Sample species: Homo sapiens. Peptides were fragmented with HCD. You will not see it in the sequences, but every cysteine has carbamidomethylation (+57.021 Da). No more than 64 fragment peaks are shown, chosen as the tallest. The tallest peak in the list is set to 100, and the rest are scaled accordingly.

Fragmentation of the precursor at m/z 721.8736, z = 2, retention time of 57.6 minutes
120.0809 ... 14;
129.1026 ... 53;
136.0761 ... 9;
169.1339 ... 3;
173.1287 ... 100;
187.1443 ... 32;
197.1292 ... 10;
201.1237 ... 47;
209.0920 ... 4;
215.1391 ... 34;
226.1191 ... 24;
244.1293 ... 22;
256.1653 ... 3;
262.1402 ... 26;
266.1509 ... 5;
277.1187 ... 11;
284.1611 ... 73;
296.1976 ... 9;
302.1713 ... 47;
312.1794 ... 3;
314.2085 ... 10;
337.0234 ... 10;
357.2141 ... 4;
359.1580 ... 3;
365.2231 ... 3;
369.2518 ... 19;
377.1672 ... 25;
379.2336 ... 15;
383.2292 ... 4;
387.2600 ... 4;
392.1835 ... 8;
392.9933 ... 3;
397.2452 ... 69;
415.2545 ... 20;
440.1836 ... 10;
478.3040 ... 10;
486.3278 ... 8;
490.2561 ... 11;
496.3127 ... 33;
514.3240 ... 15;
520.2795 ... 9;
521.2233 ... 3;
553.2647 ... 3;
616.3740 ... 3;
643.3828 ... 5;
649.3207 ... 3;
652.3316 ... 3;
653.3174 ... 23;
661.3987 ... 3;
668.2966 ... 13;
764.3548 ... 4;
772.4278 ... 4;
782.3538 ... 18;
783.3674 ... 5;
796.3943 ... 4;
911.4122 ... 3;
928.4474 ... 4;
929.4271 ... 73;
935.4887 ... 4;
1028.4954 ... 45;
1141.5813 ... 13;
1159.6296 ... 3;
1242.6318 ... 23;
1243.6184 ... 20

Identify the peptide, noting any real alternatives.
1. SLTLVFEYLDKD	very strong

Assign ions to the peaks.
120.0809 = immonium F, 136.0761 = immonium Y, 173.1287 = a(2), 187.1443 = internal-LT-CO, 197.1292 = internal-LT-H2O, 201.1237 = b(2), 215.1391 = internal-LT, 244.1293 = y(2)-H2O, 262.1402 = y(2), 277.1187 = internal-FE, 284.1611 = b(3)-H2O, 296.1976 = internal-TLV-H2O, 302.1713 = b(3), 314.2085 = internal-TLV, 357.2141 = internal-LDK, 359.1580 = y(3)-H2O, 377.1672 = y(3), 387.2600 = a(4), 392.1835 = internal-YLD, 397.2452 = b(4)-H2O, 415.2545 = b(4), 440.1836 = internal-FEY, 486.3278 = a(5), 490.2561 = y(4), 496.3127 = b(5)-H2O, 514.3240 = b(5), 520.2795 = internal-YLDK, 521.2233 = internal-EYLD, 553.2647 = internal-FEYL, 643.3828 = b(6)-H2O, 653.3174 = y(5), 661.3987 = b(6), 764.3548 = y(6)-H2O, 772.4278 = b(7)-H2O, 782.3538 = y(6), 911.4122 = y(7)-H2O, 929.4271 = y(7), 935.4887 = b(8)-H2O, 1028.4954 = y(8), 1141.5813 = y(9), 1242.6318 = y(10)

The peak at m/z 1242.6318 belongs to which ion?
The ion observed at m/z 1242.6318 is y(10). It represents the last 10 residues (TLVFEYLDKD), charge 1+.